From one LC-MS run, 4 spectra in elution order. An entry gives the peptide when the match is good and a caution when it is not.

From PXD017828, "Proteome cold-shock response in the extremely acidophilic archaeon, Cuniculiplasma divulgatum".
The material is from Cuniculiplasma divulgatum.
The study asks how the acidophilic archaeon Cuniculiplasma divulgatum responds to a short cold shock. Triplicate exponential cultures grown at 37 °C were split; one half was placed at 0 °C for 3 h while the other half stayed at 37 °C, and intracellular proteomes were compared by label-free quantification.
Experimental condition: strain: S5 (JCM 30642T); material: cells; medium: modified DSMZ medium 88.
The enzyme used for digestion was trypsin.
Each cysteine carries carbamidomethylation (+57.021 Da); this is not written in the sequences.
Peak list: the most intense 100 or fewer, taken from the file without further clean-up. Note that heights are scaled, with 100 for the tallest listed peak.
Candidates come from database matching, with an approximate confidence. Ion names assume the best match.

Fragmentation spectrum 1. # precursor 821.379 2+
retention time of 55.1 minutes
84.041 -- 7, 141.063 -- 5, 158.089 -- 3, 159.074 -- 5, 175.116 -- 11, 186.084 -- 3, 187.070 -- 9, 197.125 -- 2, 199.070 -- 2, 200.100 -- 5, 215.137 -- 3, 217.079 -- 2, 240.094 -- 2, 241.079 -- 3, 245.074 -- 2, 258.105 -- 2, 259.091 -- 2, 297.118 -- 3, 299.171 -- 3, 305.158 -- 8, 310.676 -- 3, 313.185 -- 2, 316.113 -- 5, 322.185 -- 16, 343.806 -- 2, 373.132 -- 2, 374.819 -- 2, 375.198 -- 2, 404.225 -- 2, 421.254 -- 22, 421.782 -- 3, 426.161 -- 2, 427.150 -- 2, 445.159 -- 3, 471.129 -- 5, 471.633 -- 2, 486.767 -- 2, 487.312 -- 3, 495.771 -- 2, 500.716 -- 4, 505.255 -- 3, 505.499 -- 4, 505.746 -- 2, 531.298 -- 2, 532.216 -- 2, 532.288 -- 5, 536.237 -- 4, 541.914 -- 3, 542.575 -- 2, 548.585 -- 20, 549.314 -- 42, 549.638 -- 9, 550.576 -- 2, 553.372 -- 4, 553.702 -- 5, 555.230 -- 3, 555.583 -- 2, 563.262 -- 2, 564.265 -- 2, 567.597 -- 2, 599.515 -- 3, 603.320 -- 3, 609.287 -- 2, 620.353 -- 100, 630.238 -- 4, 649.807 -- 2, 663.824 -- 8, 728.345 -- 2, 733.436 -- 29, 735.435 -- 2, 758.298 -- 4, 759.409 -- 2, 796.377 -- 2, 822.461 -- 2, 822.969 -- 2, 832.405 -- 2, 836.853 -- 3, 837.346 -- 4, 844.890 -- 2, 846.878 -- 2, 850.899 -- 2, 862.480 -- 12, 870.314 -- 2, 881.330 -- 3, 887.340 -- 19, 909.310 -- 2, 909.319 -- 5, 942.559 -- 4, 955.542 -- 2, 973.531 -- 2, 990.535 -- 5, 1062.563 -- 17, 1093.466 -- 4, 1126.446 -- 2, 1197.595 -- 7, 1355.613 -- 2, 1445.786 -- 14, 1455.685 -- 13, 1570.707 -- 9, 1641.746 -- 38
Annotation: 175.116 (y1), 322.185 (y2), 421.254 (y3), 549.314 (y4), 620.353 (y5), 733.436 (y6), 1197.595 (y10), 663.824 (y11²⁺), 1455.685 (y12), 728.345 (y12²⁺), 1570.707 (y13), 187.070 (b2), 316.113 (b3), 445.159 (b4), 630.238 (b6), 758.298 (b7), 909.319 (b8), 158.089 (y1-NH3), 305.158 (y2-NH3), 404.225 (y3-NH3), 532.288 (y4-NH3), 603.320 (y5-NH3), 427.150 (b4-H2O), 159.074 (a2), 881.330 (a8), 1641.746 (precursor), 241.079 (EE-H2O internal), 245.074 (DE internal), 259.091 (EE internal), 299.171 (AQV internal), 313.185 (IAQ internal)
Leading candidate: ADEEGQQEIAQVFR, carrying a sodium ion in place of a proton (+21.982 Da) at an undetermined site
Certainty: 90%
Precursor neutral mass: 1640.743 Da

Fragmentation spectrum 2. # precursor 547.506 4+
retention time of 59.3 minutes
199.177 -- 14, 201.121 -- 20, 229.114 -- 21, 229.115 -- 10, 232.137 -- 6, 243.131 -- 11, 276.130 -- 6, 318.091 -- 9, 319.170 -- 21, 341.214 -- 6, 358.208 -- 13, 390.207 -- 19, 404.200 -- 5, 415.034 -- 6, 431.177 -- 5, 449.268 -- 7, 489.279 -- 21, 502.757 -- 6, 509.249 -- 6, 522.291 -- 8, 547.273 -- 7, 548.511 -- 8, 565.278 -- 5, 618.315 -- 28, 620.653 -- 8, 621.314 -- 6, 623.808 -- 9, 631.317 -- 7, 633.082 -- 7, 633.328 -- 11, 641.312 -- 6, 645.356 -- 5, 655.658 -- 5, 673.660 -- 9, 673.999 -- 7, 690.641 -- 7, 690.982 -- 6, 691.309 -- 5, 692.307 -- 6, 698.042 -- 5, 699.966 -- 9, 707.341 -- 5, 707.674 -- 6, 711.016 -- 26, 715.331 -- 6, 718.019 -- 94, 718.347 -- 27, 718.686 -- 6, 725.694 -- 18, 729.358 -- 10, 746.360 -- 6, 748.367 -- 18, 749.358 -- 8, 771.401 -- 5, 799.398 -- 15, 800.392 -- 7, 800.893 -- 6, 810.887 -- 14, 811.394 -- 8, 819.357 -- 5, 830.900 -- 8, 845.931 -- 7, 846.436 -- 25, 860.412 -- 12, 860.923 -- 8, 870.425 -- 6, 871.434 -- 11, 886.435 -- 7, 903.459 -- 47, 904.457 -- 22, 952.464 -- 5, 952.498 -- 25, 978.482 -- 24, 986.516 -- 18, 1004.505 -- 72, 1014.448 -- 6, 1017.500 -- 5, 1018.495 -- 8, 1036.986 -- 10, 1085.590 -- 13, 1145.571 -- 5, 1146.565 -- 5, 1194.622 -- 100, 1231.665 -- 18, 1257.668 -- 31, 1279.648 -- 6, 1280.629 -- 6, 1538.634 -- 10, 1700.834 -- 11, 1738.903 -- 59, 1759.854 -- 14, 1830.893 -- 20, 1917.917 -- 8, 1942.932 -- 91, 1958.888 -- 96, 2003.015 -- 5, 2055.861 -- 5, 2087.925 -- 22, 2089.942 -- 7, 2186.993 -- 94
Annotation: no assignments
Leading candidate: none found
Precursor neutral mass: 2185.995 Da

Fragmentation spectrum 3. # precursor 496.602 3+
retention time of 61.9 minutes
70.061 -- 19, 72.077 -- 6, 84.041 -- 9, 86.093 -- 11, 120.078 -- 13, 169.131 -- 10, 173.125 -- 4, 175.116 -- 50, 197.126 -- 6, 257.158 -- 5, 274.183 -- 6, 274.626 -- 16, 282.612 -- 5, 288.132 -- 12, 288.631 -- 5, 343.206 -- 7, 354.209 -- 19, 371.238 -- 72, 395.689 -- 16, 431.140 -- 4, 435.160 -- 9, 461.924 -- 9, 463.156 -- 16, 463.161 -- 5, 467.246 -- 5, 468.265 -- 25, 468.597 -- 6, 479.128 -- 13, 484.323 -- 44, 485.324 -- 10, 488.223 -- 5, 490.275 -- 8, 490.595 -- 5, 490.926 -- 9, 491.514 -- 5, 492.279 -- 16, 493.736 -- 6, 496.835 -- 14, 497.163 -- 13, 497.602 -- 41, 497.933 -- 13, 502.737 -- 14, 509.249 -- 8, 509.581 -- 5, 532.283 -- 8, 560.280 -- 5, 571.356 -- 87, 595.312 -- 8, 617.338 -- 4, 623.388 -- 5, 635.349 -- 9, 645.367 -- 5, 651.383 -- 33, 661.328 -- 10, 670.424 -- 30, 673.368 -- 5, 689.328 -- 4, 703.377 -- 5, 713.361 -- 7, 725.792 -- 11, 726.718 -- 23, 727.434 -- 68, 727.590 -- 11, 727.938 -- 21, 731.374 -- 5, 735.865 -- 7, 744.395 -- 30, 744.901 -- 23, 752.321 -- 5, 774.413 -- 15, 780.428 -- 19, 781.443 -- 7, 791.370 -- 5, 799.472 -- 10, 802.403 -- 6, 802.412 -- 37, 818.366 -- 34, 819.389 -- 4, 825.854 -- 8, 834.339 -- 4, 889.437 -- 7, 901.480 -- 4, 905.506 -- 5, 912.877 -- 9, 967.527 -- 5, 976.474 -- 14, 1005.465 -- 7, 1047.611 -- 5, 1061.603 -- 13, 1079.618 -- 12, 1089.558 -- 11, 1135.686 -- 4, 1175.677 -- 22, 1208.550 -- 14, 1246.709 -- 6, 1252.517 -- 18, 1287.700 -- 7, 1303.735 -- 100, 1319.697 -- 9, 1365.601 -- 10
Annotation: no assignments
Leading candidate: no reliable match
Precursor neutral mass: 1486.784 Da

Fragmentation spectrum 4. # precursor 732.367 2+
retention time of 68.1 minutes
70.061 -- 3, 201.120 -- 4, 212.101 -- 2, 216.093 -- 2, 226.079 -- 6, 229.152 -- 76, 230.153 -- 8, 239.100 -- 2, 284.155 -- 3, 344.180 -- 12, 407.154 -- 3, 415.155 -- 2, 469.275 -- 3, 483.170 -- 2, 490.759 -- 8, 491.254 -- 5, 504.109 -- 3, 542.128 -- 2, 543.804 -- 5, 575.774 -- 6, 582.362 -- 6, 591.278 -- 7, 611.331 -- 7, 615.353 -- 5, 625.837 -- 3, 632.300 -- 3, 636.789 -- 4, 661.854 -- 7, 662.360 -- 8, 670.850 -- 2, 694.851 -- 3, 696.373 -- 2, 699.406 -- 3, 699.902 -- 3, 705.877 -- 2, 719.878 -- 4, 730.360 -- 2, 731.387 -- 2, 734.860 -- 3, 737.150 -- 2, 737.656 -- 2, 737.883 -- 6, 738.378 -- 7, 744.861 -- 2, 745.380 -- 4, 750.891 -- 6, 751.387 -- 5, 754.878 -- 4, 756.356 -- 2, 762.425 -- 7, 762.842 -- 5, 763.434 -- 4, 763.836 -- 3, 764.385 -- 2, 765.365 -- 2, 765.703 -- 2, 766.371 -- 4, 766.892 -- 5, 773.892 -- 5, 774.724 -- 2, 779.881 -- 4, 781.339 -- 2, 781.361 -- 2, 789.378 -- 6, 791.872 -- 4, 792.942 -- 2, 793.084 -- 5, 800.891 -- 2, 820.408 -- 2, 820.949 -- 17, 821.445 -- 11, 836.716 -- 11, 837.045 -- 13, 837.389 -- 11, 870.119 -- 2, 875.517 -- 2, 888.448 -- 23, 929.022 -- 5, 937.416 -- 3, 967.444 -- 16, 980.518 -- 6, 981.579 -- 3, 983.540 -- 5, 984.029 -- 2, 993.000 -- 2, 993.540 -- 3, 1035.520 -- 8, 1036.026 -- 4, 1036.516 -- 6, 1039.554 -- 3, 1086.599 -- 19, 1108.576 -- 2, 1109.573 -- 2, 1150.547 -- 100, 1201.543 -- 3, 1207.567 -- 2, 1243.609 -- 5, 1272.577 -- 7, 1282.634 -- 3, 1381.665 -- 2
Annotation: no assignments
Leading candidate: no reliable match
Precursor neutral mass: 1462.719 Da